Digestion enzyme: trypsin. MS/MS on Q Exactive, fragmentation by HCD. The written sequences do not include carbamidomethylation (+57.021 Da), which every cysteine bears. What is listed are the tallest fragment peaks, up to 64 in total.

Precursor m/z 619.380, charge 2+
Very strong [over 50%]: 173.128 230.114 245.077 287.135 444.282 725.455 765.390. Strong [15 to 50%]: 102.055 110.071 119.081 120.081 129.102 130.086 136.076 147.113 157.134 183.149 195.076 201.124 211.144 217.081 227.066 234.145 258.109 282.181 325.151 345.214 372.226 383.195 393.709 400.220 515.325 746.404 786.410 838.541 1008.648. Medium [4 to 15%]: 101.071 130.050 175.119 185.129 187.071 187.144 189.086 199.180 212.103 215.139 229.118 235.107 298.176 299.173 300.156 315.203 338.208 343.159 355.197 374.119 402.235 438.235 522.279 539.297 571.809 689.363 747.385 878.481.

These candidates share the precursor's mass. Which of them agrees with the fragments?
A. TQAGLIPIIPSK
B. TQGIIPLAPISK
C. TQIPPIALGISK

Chosen: B (TQGIIPLAPISK). Ion types: b and y; matched: 5 for A, 9 for B and 4 for C.

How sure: very strong, 99%
Marked peaks: {"y1": 147.113, "y2": 234.145, "y4": 444.282, "y7": 725.455, "y8": 838.541, "y10": 1008.648, "b2": 230.114, "b3": 287.135, "b4": 400.220, "y1-H2O": 129.102, "y1-NH3": 130.086, "b2-H2O": 212.103, "b4-NH3": 383.195, "a4": 372.226, "int(PLA)": 282.181, "int(PIS)": 298.176, "int(QGI)": 299.173, "imm Q": 101.071}